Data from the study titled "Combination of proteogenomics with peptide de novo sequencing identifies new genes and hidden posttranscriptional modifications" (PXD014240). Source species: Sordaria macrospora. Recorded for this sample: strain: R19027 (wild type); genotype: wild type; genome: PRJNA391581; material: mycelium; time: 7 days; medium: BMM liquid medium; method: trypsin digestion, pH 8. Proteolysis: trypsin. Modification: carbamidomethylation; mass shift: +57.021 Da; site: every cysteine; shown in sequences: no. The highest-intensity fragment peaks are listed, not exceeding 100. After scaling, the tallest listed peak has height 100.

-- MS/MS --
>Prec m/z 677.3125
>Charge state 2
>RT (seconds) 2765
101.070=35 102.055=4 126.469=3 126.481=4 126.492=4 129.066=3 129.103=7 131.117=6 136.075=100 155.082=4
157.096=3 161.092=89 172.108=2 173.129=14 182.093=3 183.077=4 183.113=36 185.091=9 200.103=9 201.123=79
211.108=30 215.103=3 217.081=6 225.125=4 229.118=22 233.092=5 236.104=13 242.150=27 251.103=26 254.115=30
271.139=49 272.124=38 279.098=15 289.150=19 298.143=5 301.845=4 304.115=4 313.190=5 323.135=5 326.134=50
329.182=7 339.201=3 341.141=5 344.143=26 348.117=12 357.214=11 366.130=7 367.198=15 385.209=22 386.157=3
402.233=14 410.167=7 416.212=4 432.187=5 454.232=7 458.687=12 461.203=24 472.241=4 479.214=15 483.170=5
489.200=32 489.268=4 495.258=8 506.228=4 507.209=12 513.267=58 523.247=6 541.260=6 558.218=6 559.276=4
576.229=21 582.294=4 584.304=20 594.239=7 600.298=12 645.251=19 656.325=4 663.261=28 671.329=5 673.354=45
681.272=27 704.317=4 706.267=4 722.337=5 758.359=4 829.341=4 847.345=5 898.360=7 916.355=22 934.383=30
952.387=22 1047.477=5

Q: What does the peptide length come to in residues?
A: 13 residues.

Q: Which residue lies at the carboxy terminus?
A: Alanine (A).

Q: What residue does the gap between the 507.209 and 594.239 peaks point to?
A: The separation is 87.030, consistent with serine (S) at residue mass 87.032.

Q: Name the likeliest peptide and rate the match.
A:
1) EVDYSSPSSLQAA | confident, 99%

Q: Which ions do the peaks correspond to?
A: 101.070 = Q immonium, 102.055 = a1, 136.075 = Y immonium, 157.096 = int SP-CO, 161.092 = y2, 172.108 = int QA-CO, 185.091 = int SP, 200.103 = int QA, 201.123 = a2, 211.108 = b2-H2O, 215.103 = int VD, 229.118 = b2, 233.092 = int YS-H2O, 242.150 = int LQ, 251.103 = int YS, 271.139 = y3-H2O, 272.124 = y3-NH3, 279.098 = int DY, 289.150 = y3, 326.134 = b3-H2O, 329.182 = int SLQ, 344.143 = b3, 348.117 = int DYS-H2O, 366.130 = int DYS, 385.209 = y4-NH3, 402.233 = y4, 416.212 = int SSLQ, 472.241 = y5-NH3, 479.214 = a4, 489.200 = b4-H2O, 489.268 = y5, 507.209 = b4, 513.267 = int PSSLQ, 559.276 = y6-NH3, 576.229 = b5-H2O, 584.304 = int PSSLQA, 594.239 = b5, 656.325 = y7-NH3, 663.261 = b6-H2O, 673.354 = y7, 681.272 = b6, 847.345 = b8-H2O, 934.383 = b9-H2O, 952.387 = b9